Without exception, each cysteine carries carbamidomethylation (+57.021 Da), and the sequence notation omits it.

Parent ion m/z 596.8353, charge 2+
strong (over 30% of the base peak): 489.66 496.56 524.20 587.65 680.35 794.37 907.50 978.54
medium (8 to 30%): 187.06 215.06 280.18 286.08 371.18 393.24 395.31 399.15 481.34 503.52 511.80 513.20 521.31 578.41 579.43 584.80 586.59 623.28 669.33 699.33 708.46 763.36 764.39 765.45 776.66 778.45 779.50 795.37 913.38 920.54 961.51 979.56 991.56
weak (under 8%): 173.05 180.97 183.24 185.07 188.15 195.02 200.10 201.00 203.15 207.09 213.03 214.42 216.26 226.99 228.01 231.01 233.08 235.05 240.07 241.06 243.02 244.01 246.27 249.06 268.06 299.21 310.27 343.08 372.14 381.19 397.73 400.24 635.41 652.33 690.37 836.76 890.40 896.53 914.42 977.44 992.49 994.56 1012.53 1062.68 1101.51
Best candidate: TIALNGVEDVR(+6) (high)
Calculated mass: 1191.6555 Da; Precursor error: +0.5 ppm; Share of listed intensity explained: 62%; Backbone bonds with an ion: 9 of 10; Protein's organism: Homo sapiens; Precursor neutral mass: 1191.656 Da; Order not fixed by the main ion series: T1-I2
Assigned peaks: 180.97 (y1), 187.06 (a2), 215.06 (b2), 268.06 (b3-H2O), 280.18 (y2), 286.08 (b3), 371.18 (a4), 381.19 (b4-H2O), 395.31 (y3), 397.73 (y7^2), 399.15 (b4), 400.24 (b4 M+1), 489.66 (y9^2), 513.20 (b5), 524.20 (y4), 587.65 (prec-H2O^2), 623.28 (y5), 652.33 (b7-NH3), 669.33 (b7), 680.35 (y6), 794.37 (y7), 795.37 (y7 M+1), 890.40 (y8-NH3), 907.50 (y8), 913.38 (b9), 914.42 (b9 M+1), 978.54 (y9), 979.56 (y9 M+1), 994.56 (b10-H2O), 1012.53 (b10)

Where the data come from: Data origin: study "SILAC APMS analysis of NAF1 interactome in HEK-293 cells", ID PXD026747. The sample material stems from Homo sapiens. Recorded for this sample: strain: Flp-In T-REx 293; material: cells; time: 3 h induction. Cleavage enzyme: trypsin. MS instrument: LTQ Orbitrap Elite. Low-resolution MS/MS; allow 0.5 m/z on fragment masses.